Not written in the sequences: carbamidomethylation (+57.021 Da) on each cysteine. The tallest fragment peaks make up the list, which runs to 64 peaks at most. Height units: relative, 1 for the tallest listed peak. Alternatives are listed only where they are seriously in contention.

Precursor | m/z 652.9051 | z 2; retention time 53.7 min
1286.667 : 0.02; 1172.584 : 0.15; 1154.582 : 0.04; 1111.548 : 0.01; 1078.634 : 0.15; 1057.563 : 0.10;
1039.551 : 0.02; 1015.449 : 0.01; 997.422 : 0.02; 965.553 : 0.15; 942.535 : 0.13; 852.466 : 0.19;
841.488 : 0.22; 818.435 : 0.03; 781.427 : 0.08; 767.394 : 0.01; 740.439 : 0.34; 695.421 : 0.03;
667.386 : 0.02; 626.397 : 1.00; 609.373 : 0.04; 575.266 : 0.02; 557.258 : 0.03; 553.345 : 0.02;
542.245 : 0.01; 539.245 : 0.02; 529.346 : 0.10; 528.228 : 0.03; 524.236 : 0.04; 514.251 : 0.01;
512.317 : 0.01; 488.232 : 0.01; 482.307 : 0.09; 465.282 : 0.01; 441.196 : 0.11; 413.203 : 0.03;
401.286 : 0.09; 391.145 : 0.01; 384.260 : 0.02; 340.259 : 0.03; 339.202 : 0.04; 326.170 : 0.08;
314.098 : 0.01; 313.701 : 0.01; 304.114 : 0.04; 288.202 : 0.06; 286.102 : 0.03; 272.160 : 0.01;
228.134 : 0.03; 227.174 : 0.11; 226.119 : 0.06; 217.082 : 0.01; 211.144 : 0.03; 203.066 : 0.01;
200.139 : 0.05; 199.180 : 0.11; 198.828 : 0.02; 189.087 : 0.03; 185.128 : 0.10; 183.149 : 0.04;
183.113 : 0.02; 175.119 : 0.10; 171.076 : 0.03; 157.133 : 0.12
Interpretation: LIIIANNAPPLR 99%
Mods: none
Monoisotopic mass: 1303.7976 Da
Precursor mass error: -1.5 ppm
Matched intensity: 24%
Bond coverage: 9 of 11
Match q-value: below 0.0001
Source protein: Large ribosomal subunit protein eL30 (G4VQR9)
Location: 51-62
Observed mass: 1303.796 Da
Order not fixed by the main ion series: none
Fragment ions: 175.12 = y1+, 288.20 = y2+, 482.31 = y4+, 553.35 = y5+, 667.39 = y6+, 781.43 = y7+, 852.47 = y8+, 965.55 = y9+, 1078.63 = y10+, 227.17 = b2+, 340.26 = b3+, 465.28 = y4-NH3+, 199.18 = a2+
Likely co-fragmented peptide: LASTDSPLDDTTNPQLIR/3 at m/z 653.00, with 185.13 = b2+, 272.16 = b3+, 401.29 = y3+, 488.23 = b5+, 529.35 = y4+, 575.27 = b6+, 626.40 = y5+, 740.44 = y6+, 841.49 = y7+, 942.54 = y8+, 1015.45 = b10+, 1057.56 = y9+, 1172.58 = y10+

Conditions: The specimen is from Schistosoma mansoni. Experimental condition: material: esophageal fragment of adult worm; time: adult, 45 days after mouse infection. Digest: trypsin. MS instrument: Q Exactive HF.